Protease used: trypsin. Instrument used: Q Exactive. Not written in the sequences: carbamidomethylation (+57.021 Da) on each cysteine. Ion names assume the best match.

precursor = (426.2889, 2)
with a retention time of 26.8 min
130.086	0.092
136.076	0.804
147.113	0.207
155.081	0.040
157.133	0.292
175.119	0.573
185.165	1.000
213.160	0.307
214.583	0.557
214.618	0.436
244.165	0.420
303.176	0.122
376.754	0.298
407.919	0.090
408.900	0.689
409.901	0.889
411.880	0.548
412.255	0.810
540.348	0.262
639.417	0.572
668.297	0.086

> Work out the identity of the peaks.
* 130.09 = y1-NH3
* 147.11 = y1
* 185.17 = a2
* 213.16 = b2
* 244.17 = y2
* 376.75 = y7 2+
* 412.26 = y4
* 540.35 = y5
* 639.42 = y6

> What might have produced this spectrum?
VLVKPAPK
Reliability: 99%
Could also be: none close